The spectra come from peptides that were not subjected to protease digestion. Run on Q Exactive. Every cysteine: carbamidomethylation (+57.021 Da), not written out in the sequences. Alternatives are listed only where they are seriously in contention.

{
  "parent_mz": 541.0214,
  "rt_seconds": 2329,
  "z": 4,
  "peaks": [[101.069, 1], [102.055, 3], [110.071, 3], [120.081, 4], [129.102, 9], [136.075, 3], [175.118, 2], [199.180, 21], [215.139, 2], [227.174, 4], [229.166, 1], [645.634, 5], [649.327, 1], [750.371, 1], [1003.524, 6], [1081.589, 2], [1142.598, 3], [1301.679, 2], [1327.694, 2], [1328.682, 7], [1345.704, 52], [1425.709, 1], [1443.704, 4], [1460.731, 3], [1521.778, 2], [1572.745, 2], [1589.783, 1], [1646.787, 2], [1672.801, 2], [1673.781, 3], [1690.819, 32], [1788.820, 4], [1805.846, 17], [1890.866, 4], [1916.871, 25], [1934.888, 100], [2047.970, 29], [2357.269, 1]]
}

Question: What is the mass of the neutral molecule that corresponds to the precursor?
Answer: Neutral mass: 2160.056 Da; formula: (m/z − 1.00728) × 4.

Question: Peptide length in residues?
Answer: Length: 18 residues.

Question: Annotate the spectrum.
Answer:
- y16, 1934.888
- y11, 1345.704
- y14, 1690.819
- y17, 2047.970
- y16-H2O, 1916.871
- a2, 199.180
- y15, 1805.846
- y11-NH3, 1328.682
- y9, 1003.524
- y16 3+, 645.634
- y12-NH3, 1443.704
- b2, 227.174
- y15-NH3, 1788.820
- y12, 1460.731
- y14-NH3, 1673.781
- imm E, 102.055
- y10-NH3, 1142.598
- y13-NH3, 1572.745
- y1, 175.118
- y11-H2O, 1327.694
- y14-H2O, 1672.801
- y7, 750.371
- y13, 1589.783
- y6, 649.327

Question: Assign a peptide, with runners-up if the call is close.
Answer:
  LIEDTEDWRPRTGTTQSR (prob. 99%)